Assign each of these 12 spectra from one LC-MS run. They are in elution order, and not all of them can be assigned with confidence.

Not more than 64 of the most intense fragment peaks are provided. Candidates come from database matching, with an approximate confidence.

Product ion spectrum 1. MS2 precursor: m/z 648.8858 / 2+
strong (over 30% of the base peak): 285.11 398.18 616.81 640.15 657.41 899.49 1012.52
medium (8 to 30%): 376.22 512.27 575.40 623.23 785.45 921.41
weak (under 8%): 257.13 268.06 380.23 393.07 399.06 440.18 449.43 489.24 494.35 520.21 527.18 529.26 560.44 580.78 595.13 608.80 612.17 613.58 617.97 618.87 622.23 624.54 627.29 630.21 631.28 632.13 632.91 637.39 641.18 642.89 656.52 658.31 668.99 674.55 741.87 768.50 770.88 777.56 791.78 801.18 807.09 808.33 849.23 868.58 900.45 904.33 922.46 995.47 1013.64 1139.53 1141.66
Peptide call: FHINQPALK[TMT6plex]
Chance of being right: 99%
What each peak is: a2 257.13; b2 285.11; y1 376.22; b3-H2O 380.23; b3 398.18; b3 M+1 399.06; y2 489.24; b4 512.27; y3 560.44; y8^2+ 575.40; b5-H2O 622.23; b5-NH3 623.23; precursor-H2O^2+ 640.15; y4 657.41; y4 M+1 658.31; y5-NH3 768.50; y5 785.45; b7 808.33; y6 899.49; y6 M+1 900.45; b8 921.41; b8 M+1 922.46; y7-NH3 995.47; y7 1012.52; y7 M+1 1013.64

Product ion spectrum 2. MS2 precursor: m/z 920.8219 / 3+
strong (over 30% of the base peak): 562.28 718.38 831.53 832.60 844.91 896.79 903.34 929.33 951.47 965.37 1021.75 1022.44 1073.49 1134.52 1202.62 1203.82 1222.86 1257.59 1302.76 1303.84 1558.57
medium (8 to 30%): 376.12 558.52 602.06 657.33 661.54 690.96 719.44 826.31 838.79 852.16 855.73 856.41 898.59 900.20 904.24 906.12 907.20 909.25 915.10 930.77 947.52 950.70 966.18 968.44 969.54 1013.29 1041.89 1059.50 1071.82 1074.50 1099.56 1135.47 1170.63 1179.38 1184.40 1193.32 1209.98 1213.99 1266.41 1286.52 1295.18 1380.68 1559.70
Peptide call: [TMT6plex]-SPQC[Carbamidomethyl]SNPGLC[Carbamidomethyl]VQPHHIGVSVK[TMT6plex] via the M+1 peak
Chance of being right: 80%
Runners-up: [TMT6plex]-SPQC[Carbamidomethyl]SNPGLC[Carbamidomethyl]VQ[Deamidated]PHHIGVSVK[TMT6plex] (confidence 10%)
The extra dalton could be deamidation or an isotope peak.
What each peak is, taking the likeliest candidate: y1 376.12; y3 562.28; y9^2+ 602.06; y5 718.38; y5 M+1 719.44; y6 831.53; y6 M+1 832.60; y13^2+ 852.16; b14^2+ 896.79; b6 903.34; b6 M+1 904.24; y15^2+ 929.33; y7-NH3 951.47; b15^2+ 965.37; y7 968.44; b16^2+ 1021.75; b18^2+ 1099.56; b9 1170.63; y9 1202.62; y9 M+1 1203.82

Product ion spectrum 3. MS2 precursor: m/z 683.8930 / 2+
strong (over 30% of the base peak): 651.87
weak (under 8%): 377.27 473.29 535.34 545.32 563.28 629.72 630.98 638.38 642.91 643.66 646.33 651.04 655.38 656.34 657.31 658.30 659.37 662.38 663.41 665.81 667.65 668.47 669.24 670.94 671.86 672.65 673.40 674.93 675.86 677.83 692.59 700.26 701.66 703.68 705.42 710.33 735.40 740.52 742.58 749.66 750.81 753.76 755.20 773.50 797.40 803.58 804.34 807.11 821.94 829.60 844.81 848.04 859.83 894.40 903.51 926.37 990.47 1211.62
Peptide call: [TMT6plex]-FSVM[Oxidation]PSPK[TMT6plex]
Chance of being right: 80%
What each peak is: y2 473.29; b3 563.28; y4 657.31; y4 M+1 658.30; precursor-H2O^2+ 674.93; b4 710.33

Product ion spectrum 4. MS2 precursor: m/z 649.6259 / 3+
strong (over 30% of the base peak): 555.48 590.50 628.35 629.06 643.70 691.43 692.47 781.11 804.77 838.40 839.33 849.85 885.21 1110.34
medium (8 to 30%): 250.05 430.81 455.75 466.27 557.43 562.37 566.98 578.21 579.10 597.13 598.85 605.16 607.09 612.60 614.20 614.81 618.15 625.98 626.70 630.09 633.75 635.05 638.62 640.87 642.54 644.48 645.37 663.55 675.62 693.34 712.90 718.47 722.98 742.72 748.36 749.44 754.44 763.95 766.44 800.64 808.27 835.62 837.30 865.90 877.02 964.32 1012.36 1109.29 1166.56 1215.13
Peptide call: [TMT6plex]-GFSGIFPAC[Carbamidomethyl]HPC[Carbamidomethyl]HAC[Carbamidomethyl]
Chance of being right: 99%
What each peak is: y2 250.05; y9^2+ 555.48; b4 578.21; b4 M+1 579.10; b14^3+ 590.50; y10^2+ 629.06; precursor-H2O^3+ 643.70; b5 691.43; b5 M+1 692.47; y6 or b12^2+ 781.11; b6 838.40; b13^2+ 849.85; b14^2+ 885.21; y8 1012.36; y9 1109.29; b9 1166.56

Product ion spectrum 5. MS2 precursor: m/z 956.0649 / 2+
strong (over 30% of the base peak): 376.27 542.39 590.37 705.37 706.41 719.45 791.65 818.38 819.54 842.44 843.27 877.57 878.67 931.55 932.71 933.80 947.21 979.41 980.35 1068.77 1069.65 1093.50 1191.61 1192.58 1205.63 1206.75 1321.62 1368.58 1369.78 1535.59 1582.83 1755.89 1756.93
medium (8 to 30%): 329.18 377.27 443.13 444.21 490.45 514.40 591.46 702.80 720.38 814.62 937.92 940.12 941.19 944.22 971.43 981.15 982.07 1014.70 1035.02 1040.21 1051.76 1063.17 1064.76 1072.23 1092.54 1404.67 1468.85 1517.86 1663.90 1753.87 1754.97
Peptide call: [TMT6plex]-VNVYHHLVETLK[TMT6plex] via the M+1 peak
Chance of being right: 45%
What each peak is: b1 329.18; y1 376.27; y1 M+1 377.27; b2 443.13; b6^2+ 490.45; a3 514.40; b3 542.39; y3 590.37; y3 M+1 591.46; b4 705.37; b4 M+1 706.41; y4 719.45; y11^2+ 791.65; y5 818.38; b5 842.44; b5 M+1 843.27; y6 931.55; y6 M+1 932.71; b6 979.41; y7 1068.77; b7 1092.54; b8 1191.61; y8 1205.63; y9 1368.58; b10-NH3 1404.67; b11-NH3 1517.86

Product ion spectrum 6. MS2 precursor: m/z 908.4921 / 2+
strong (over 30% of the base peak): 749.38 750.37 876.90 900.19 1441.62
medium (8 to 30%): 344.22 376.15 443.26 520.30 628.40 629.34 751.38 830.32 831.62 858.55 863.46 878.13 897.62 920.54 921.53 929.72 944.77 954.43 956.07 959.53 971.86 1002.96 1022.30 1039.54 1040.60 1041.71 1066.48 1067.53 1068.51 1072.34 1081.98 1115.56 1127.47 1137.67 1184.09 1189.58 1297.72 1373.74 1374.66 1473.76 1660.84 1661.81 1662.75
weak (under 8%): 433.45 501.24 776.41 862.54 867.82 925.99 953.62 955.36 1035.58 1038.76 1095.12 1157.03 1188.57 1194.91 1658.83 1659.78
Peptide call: [TMT6plex]-NVGQ[Deamidated]FSGFPFEK[TMT6plex]
Chance of being right: 75%
What each peak is: b1 344.22; y1 376.15; b2 443.26; b4 629.34; y4 749.38; b5 776.41; b6 863.46; b7 920.54; y6 953.62; a8 1039.54; b8 1067.53; y10 1373.74

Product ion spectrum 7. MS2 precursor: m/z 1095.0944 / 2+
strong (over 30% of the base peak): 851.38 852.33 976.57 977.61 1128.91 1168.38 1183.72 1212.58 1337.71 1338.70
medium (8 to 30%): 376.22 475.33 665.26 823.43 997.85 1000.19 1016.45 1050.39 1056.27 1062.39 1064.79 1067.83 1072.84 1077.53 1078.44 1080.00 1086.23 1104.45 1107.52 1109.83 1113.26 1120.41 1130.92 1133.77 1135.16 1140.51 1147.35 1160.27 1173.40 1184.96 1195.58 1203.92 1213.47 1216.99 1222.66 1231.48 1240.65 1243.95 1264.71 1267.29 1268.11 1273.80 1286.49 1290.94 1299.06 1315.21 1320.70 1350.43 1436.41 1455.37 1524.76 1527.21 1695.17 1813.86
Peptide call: [TMT6plex]-AYSNWPTYPQLYVK[TMT6plex] via the M+1 peak
Chance of being right: 35%
Runners-up: [TMT6plex]-AYSNWPTYPQ[Deamidated]LYVK[TMT6plex] (confidence 10%)
The extra dalton could be deamidation or an isotope peak.
What each peak is, taking the likeliest candidate: y1 376.22; y2 475.33; b4 665.26; a5 823.43; b5 851.38; b5 M+1 852.33; y6 976.57; y6 M+1 977.61; b8-NH3 1195.58; b8 1212.58; b8 M+1 1213.47; y8-H2O 1222.66; y8 1240.65; y9-NH3 1320.70; y9 1337.71

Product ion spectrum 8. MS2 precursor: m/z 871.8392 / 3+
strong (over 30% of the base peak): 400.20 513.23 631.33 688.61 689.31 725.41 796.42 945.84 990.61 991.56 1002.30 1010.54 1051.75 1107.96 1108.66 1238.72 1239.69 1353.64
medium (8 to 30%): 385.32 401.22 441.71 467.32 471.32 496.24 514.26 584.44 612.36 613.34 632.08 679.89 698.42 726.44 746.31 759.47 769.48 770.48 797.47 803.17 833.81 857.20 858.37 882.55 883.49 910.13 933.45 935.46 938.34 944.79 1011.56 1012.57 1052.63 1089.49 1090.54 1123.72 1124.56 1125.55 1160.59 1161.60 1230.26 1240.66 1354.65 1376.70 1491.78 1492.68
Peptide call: [TMT6plex]-QLINALQIN[Deamidated]NTAVGHALVLPAGR
Chance of being right: 55%
Runners-up: [TMT6plex]-QLINALQINN[Deamidated]TAVGHALVLPAGR (confidence 20%); [TMT6plex]-QLINALQ[Deamidated]INNTAVGHALVLPAGR (confidence 10%)
The fragments leave the site open.
What each peak is, taking the likeliest candidate: b5^2+ 385.32; y4 400.20; y4 M+1 401.22; y9^2+ 467.32; b2 471.32; y5-NH3 or y10^2+ 496.24; y5 513.23; y5 M+1 514.26; b3 584.44; y6 612.36; y6 M+1 613.34; y13^2+ 631.33; y14^2+ 688.61; b4 698.42; y7 725.41; y15^2+ 746.31; b5 769.48; y8 796.42; y8 M+1 797.47; b6 882.55; b6 M+1 883.49; y9 933.45; y10 990.61; b7 1010.54; b7 M+1 1011.56; y11 1089.49; b19^2+ 1107.96; b8 1123.72; y12 1160.59; b9 1238.72

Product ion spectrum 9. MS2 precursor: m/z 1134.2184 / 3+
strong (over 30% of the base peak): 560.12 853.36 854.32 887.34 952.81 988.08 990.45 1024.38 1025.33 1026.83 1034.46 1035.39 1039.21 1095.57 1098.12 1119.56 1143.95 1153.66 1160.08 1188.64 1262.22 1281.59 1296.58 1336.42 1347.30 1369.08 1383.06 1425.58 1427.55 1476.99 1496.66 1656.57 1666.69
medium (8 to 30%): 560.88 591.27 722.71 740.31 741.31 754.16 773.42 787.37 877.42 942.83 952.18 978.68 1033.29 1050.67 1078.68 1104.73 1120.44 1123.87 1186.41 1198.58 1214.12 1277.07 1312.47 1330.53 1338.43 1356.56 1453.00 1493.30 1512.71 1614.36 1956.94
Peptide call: [TMT6plex]-WPNLIHEPLDQGNC[Carbamidomethyl]AGSWAFSTAAVASDR via the M+1 peak
Chance of being right: 55%
Runners-up: [TMT6plex]-WPNLIHEPLDQ[Deamidated]GNC[Carbamidomethyl]AGSWAFSTAAVASDR (confidence 20%); [TMT6plex]-WPNLIHEPLDQGN[Deamidated]C[Carbamidomethyl]AGSWAFSTAAVASDR (confidence 10%)
What each peak is, taking the likeliest candidate: b7^2+ 560.12; b10^2+ 722.71; b4 740.31; y8-NH3 773.42; b11^2+ 787.37; b5 853.36; b5 M+1 854.32; y9 877.42; b14^2+ 952.81; y19^2+ 978.68; b15^2+ 988.08; b6 990.45; y10 1024.38; y10 M+1 1025.33; y11 1095.57; b7 1119.56; b7 M+1 1120.44; b19^2+ 1188.64; b8-H2O 1198.58; b20^2+ 1262.22; y12 1281.59; y25^2+ 1330.53; b22-H2O^2+ 1347.30; b22^2+ 1356.56; y14 1425.58; b24^2+ 1427.55; b25^2+ 1476.99; y15 1496.66; b26^2+ 1512.71; y16 1656.57; b15-H2O 1956.94

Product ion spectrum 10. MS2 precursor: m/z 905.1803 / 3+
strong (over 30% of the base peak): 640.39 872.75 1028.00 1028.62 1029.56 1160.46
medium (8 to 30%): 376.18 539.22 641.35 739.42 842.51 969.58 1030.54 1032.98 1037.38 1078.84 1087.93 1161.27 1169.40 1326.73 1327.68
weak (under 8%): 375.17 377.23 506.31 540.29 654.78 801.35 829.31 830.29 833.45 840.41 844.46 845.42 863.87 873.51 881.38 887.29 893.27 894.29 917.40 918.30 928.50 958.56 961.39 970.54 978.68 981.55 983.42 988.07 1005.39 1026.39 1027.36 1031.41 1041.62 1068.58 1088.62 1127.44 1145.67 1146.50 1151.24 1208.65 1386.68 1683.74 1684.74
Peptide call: [TMT6plex]-LGQSVTTIPTVGFNVETVTYK[TMT6plex] via the M+1 peak
Chance of being right: 60%
Runners-up: [TMT6plex]-LGQ[Deamidated]SVTTIPTVGFNVETVTYK[TMT6plex] (confidence 25%)
The extra dalton could be deamidation or an isotope peak.
What each peak is, taking the likeliest candidate: y1 376.18; y1 M+1 377.23; y2 539.22; y2 M+1 540.29; y3 640.39; y3 M+1 641.35; y4 739.42; y13-H2O^2+ 833.45; y5 840.41; y13^2+ 842.51; b15^2+ 872.75; y6 969.58; y6 M+1 970.54; b17-H2O^2+ 978.68; b18-H2O^2+ 1028.00; b18^2+ 1037.38; y7 1068.58; b19-H2O^2+ 1078.84; b19^2+ 1087.93; b20-H2O^2+ 1160.46; b20^2+ 1169.40; b11 1326.73; b11 M+1 1327.68; y10 1386.68; y13 1683.74

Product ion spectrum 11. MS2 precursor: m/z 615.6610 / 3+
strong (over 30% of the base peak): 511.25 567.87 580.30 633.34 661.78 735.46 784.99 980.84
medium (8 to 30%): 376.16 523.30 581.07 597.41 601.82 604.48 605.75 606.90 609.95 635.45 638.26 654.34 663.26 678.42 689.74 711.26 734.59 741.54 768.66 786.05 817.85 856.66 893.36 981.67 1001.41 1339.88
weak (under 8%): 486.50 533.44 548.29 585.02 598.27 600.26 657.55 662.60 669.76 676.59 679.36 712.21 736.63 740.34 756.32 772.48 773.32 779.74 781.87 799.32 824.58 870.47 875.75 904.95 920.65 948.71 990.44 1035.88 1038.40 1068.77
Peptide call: [TMT6plex]-FDDP[Oxidation]GLMLMGFK[TMT6plex]
Chance of being right: 55%
Runners-up: [TMT6plex]-FDDPGLM[Oxidation]LMGFK[TMT6plex] (confidence 30%)
The fragments leave the site open.
What each peak is, taking the likeliest candidate: y1 376.16; b7^2+ 511.25; y2 523.30; b8^2+ 567.87; y3 580.30; precursor-H2O^3+ 609.95; b9^2+ 633.34; b10^2+ 661.78; y4 711.26; y4 M+1 712.21; b11^2+ 735.46; y5 824.58

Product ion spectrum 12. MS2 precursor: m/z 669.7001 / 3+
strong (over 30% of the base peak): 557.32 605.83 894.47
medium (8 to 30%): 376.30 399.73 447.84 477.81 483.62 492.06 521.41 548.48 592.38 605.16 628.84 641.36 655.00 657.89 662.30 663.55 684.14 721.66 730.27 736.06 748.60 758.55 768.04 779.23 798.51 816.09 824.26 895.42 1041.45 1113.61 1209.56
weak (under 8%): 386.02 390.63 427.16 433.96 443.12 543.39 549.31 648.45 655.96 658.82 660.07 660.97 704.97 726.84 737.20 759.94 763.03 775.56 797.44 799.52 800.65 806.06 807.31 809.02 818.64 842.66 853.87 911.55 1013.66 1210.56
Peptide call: K[TMT6plex]PDDLPAFPLFSAFGR
Chance of being right: 90%
What each peak is: a2 427.16; y8^2+ 447.84; b7^2+ 483.62; y9^2+ 521.41; b8-H2O^2+ or y10-NH3^2+ 548.48; y11^2+ 605.16; b10^2+ or y12^2+ 662.30; y6 684.14; b11^2+ 736.06; y14-H2O^2+ 768.04; b12^2+ or y7-H2O 779.23; y7 797.44; b5 798.51; b5 M+1 799.52; y8 894.47; y9 1041.45; b8 1113.61; y11 1209.56

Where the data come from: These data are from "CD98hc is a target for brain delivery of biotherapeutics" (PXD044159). Taxon: Homo sapiens. The study engineers an Fc-based transport vehicle binding CD98hc (SLC3A2) to carry antibodies across the blood-brain barrier, and characterises its kinetics and biodistribution in knock-in mice and cynomolgus monkeys. These runs are TMT-multiplexed proteomics of isolated brain vessels (capillaries), likely used to profile membrane transporter targets such as CD98hc at the blood-brain barrier. The runs are two TMT sets, each split into 8 high-pH fractions. The protein sample was treated with trypsin for digestion. Instrument: Orbitrap Fusion; fragmentation: CID. Fragment m/z values are accurate only to about 0.5.